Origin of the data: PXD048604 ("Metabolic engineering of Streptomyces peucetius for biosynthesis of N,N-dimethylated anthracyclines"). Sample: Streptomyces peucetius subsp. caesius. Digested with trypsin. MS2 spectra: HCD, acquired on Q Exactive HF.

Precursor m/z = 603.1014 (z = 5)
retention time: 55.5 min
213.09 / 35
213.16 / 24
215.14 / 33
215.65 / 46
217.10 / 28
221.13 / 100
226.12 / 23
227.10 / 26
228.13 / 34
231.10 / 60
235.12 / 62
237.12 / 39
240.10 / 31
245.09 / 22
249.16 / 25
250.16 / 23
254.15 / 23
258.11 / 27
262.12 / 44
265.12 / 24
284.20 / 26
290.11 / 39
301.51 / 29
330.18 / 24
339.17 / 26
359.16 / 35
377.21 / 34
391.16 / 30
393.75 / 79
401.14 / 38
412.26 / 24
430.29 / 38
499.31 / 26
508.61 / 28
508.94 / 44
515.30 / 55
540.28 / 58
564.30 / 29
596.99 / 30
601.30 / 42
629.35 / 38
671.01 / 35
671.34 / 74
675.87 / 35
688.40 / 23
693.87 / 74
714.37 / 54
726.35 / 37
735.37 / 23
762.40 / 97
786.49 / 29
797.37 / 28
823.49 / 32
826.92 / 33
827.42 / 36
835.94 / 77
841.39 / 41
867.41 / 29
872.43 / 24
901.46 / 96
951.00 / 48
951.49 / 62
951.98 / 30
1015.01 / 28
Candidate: GNYTFGLTEQVMFHEIDQDKIDRVR
Probability correct: 90%
Next best: none
Mods: none
Molecular formula: C132H203N37O42S
Mass error: +3.3 ppm
Bond coverage: 10 of 24
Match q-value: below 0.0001
From protein: Large ribosomal subunit protein uL5 (rplE, A0ABY6IA52)
Species: Streptomyces peucetius
Precursor neutral mass: 3010.471 Da
Fragment matches:
762.40	y12^2
901.46	y14^2
393.75	y6^2
835.94	y13^2
693.87	y11^2
515.30	y8^2
951.00	y15^2
215.65	y3^2
508.94	y12^3 iso1
601.30	y14^3
629.35	y10^2
430.29	y3
827.42	y13-NH3^2
359.16	int TEQ
826.92	y13-H2O^2
564.30	y9-NH3^2
786.49	y6
1015.01	y16^2
508.61	y12^3